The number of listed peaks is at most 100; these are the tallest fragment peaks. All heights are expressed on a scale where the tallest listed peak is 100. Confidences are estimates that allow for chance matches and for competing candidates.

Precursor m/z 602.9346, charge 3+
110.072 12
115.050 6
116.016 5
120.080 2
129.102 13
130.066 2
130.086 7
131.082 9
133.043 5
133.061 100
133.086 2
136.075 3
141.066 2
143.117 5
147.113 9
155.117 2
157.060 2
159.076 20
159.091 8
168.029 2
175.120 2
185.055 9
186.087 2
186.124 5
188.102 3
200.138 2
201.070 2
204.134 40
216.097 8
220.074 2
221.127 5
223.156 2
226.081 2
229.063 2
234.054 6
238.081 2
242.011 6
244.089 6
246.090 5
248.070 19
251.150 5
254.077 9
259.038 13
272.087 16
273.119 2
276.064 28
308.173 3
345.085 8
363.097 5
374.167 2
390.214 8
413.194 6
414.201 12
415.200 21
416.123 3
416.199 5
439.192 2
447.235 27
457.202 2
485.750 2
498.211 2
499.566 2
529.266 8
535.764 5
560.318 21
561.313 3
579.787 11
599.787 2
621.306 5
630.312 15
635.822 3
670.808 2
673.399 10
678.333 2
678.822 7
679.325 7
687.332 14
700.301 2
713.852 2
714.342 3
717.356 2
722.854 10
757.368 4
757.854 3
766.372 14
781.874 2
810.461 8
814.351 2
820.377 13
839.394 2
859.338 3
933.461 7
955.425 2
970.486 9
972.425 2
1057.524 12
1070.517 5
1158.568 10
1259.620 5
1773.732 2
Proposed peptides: {"DC(cam)SANTTSC(cam)HILGWGK": 0.99}
Modified residues: carbamidomethylation on C2 and carbamidomethylation on C9 | Formula: C74H115N23O26S2 | Matched intensity: 57% | Bond coverage: 14 of 15 | Protein match: Kallikrein-6 (KLK6, Q92876) | Protein positions: 130-145 | Species: Homo sapiens
Peaks accounted for: H immonium (110.072), y1-H2O (129.102), y1-NH3 (130.086), int. SA-CO (131.082), C(cam) immonium (133.043), int. SA-H2O (141.066), y1 (147.113), int. SA (159.076), W immonium (159.091), int. AN (186.087), y2-H2O (186.124), int. NT-CO (188.102), y2 (204.134), int. NT (216.097), int. HI-CO (223.156), a2 (248.070), int. HI (251.150), int. SAN (273.119), b2 (276.064), b3-H2O (345.085), b3 (363.097), int. SANT (374.167), y3 (390.214), b4-H2O (416.123), y4 (447.235), y8++ (485.750), int. SC(cam)HI (498.211), y9++ (529.266), y5 (560.318), y10++ (579.787), y11-H2O++ (621.306), y11++ (630.312), y6 (673.399), y12-H2O++ (678.333), y12-NH3++ (678.822), y12-NH3++ iso1 (679.325), y12++ (687.332), y13-H2O++ (713.852), y13-NH3++ (714.342), y13++ (722.854), y14-H2O++ (757.368), y14-NH3++ (757.854), y14++ (766.372), y7 (810.461), y8 (970.486), y9 (1057.524), y10 (1158.568), y11 (1259.620)

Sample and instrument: Sample origin: Homo sapiens. Proteins were cut into peptides with trypsin. Method used for fragmentation: HCD.